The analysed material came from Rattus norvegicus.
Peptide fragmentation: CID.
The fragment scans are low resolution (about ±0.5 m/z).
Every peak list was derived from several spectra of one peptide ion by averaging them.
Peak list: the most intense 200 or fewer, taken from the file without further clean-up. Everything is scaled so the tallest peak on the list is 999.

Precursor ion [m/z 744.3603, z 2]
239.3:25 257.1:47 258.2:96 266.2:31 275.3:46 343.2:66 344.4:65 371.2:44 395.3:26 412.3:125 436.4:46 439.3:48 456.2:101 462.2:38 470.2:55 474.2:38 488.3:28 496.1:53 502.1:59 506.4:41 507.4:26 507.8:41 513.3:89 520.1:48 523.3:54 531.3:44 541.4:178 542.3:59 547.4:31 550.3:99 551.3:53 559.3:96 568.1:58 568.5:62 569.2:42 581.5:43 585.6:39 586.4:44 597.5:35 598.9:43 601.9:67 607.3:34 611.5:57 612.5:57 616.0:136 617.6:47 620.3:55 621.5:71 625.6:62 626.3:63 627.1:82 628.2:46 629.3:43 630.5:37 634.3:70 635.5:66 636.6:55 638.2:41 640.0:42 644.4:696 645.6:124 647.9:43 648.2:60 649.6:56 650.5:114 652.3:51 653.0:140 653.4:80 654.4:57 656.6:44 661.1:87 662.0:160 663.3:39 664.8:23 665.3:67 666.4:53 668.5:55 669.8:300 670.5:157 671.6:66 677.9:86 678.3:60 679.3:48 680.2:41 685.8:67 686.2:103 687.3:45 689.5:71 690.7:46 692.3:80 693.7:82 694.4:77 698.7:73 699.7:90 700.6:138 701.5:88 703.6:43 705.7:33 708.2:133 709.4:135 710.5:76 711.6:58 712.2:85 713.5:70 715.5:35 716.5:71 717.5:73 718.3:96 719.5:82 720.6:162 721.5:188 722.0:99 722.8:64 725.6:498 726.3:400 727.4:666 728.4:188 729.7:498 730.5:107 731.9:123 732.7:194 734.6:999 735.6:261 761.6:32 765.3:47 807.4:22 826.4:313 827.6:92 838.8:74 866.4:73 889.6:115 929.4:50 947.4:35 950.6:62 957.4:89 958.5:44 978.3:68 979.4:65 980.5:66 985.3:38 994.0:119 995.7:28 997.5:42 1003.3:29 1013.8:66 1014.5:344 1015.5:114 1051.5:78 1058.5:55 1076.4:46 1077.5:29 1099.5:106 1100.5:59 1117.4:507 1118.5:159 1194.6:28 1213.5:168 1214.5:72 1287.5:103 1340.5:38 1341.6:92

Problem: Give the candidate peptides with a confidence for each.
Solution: SLGLCGMVWEHQK
Estimated confidence: very strong

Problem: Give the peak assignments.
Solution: b3 = 258.2; y2 = 275.3; a4 = 343.2; b4 = 371.2; y3 = 412.3; b5-H2O = 456.2; b5 = 474.2; b6-H2O = 513.3; b6 = 531.3; y4 = 541.4; y4 M+1 = 542.3; y9++ = 559.3; y10++ = 616.0; y11++ = 644.4; y5-H2O = 709.4; y5-H2O M+1 = 710.5; y5 = 727.4; y5 M+1 = 728.4; y6 = 826.4; y6 M+1 = 827.6; b9-H2O = 929.4; b9 = 947.4; y7 = 957.4; y7 M+1 = 958.5; y8 = 1014.5; y8 M+1 = 1015.5; b10-H2O = 1058.5; b10 = 1076.4; b10 M+1 = 1077.5; y9-H2O = 1099.5; y9 = 1117.4; y9 M+1 = 1118.5; b11 = 1213.5; b11 M+1 = 1214.5; y11 = 1287.5; b12 = 1341.6

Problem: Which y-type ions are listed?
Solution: y2, y3, y4, y5, y6, y7, y8, y9, y10 and y11.

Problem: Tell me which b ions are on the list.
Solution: b3, b4, b5, b6, b9, b10, b11 and b12.